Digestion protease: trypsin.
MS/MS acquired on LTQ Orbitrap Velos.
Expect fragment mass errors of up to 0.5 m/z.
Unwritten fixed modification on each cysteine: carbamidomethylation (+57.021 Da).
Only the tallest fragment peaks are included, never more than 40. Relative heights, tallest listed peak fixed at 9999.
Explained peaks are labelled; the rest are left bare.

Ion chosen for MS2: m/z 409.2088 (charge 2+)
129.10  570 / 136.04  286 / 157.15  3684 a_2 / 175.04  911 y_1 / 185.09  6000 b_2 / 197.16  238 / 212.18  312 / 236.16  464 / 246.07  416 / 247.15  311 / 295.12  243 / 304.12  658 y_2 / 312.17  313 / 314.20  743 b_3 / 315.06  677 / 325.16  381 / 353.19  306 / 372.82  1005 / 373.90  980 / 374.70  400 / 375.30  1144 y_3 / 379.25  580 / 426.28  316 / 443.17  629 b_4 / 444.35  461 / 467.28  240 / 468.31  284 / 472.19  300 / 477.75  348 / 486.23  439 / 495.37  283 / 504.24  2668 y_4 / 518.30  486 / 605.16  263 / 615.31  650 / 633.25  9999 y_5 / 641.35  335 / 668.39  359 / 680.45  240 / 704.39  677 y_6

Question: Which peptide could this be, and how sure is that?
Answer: LAEEAER - firm

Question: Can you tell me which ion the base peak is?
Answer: The signal at m/z 633.25 corresponds to y_5, namely the last 5 residues (EEAER), charge 1+.

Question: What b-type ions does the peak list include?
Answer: b2, b3 and b4.

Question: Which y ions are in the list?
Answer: y1, y2, y3, y4, y5 and y6.